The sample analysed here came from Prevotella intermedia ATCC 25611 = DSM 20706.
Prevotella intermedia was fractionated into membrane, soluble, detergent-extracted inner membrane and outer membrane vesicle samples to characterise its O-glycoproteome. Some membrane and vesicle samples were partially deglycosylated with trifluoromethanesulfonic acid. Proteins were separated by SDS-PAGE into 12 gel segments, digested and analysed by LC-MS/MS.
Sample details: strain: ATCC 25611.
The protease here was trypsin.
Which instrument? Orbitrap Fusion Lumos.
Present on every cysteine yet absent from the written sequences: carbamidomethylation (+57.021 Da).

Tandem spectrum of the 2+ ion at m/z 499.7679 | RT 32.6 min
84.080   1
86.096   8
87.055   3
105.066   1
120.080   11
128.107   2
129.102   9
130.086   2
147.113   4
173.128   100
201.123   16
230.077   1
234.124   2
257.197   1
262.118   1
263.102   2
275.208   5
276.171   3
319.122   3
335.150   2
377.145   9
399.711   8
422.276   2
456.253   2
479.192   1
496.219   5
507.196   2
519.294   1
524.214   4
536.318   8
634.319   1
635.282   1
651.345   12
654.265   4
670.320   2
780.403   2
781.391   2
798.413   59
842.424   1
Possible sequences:
1. SIFDNFKK: 99%
Chemical formula: C47H71N11O13; Calculated mass: 997.5233 Da; Mass error: -2.0 ppm; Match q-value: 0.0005; From protein: Chaperone protein DnaJ (dnaJ, A0A3R7XKN5); Protein positions: 375-382; Protein's organism: Prevotella intermedia
Assignments:
84.080   1 imm(K-NH3)
86.096   8 imm(L/I)
87.055   3 imm(N)
105.066   1 n/a
120.080   11 imm(F)
128.107   2 n/a
129.102   9 y1-H2O
130.086   2 y1-NH3
147.113   4 y1
173.128   100 a2
201.123   16 b2
230.077   1 int DN
234.124   2 int NF-CO
257.197   1 y2-H2O
262.118   1 int NF
263.102   2 int FD
275.208   5 y2
276.171   3 int FK
319.122   3 n/a
335.150   2 n/a
377.145   9 int FDN
399.711   8 y6²⁺
422.276   2 y3
456.253   2 y7²⁺
479.192   1 n/a
496.219   5 n/a
507.196   2 n/a
519.294   1 y4-NH3
524.214   4 int FDNF
536.318   8 y4
634.319   1 y5-NH3
635.282   1 n/a
651.345   12 y5
654.265   4 n/a
670.320   2 n/a
780.403   2 y6-H2O
781.391   2 y6-NH3
798.413   59 y6
842.424   1 n/a